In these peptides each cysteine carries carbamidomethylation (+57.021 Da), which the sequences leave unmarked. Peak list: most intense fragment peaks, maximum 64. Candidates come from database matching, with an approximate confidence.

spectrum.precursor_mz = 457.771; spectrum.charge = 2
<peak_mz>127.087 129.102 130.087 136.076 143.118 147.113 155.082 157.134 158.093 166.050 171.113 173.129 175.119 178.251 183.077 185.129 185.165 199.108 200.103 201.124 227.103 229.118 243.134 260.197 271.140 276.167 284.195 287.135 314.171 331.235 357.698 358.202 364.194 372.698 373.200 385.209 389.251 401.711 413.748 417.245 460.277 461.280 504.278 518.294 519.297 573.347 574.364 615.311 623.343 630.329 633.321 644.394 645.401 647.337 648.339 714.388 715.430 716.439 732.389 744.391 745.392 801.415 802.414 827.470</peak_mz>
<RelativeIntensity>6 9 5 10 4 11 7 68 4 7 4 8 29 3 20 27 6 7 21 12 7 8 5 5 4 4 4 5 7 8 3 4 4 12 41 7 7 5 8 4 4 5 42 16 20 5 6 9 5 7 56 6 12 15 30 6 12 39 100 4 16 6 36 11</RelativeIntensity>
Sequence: AQAALEALK, fairly high
Elemental formula: C40H71N11O13
Calculated mass: 913.5233 Da
Matched intensity: 12%
Cleavages seen: 6 of 8
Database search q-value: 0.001
Protein match: Secretion protein HlyD (Moth_2355, Q2RFZ9)
Residues: 193-201
Measured neutral mass: 913.527 Da
Order not shown by the fragments: A1-Q2, A4-L5
What each peak is: b2+ (200.103); b2-NH3+ (183.077); y7+ (715.430); y1+ (147.113); y1-H2O+ (129.102); y3+ (331.235); y6+ (644.394); y2+ (260.197); y1-NH3+ (130.087); y4+ (460.277); b3+ (271.140)
Likely interfering peptide: AIVESIER/2 at m/z 458.76, with y1+ (175.119); b2+ (185.129); b3+ (284.195); y3+ (417.245); y4+ (504.278); y5+ (633.321); y6+ (732.389)

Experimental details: The sample derives from Moorella thermoacetica ATCC 39073. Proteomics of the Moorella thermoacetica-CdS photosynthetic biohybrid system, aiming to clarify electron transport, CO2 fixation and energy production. Sample conditions: strain: ATCC 39073. The protein sample was treated with trypsin for digestion. The instrument in this experiment was Orbitrap Fusion Lumos; ions were fragmented by HCD.